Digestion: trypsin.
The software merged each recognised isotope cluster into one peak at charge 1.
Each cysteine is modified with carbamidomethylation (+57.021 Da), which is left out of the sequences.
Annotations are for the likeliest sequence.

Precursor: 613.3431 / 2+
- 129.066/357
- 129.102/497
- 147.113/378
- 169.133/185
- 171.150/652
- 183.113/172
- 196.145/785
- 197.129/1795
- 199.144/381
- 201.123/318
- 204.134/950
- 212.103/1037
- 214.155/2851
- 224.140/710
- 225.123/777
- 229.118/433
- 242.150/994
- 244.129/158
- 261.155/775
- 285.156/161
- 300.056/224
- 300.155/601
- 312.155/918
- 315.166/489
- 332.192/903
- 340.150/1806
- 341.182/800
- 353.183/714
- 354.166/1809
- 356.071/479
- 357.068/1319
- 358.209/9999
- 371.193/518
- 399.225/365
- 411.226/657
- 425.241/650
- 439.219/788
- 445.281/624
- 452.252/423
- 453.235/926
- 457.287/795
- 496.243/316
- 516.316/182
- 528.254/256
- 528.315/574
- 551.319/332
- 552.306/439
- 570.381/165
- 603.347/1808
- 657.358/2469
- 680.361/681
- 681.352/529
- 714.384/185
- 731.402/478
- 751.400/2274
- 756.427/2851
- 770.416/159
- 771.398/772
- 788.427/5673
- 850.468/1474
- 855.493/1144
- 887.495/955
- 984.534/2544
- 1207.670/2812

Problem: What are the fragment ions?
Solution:
y1: 147.113
y2: 261.155
y3: 358.209
y5: 528.315
y6: 657.358
y7: 756.427
y8: 855.493
y9: 984.534
b2: 242.150
b3: 371.193
y1-H2O: 129.102
y2-NH3: 244.129
y3-NH3: 341.182
b2-H2O: 224.140
b2-NH3: 225.123
b3-H2O: 353.183
b3-NH3: 354.166
b4-H2O: 452.252
b4-NH3: 453.235
b5-H2O: 551.319
b5-NH3: 552.306
b6-H2O: 680.361
b6-NH3: 681.352
b7-H2O: 751.400
b8-H2O: 850.468
a2: 214.155
int VP-CO: 169.133
int VV-CO: 171.150
int VP: 197.129
int VV: 199.144
int EV-CO: 201.123
int PN: 212.103
int EV: 229.118
int VEA: 300.155
int VVEA: 399.225

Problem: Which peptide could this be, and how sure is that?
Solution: QIEVVEAVPNK
Conf.: very strong, 99%

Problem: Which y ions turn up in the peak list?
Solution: y1, y2, y3, y5, y6, y7, y8 and y9.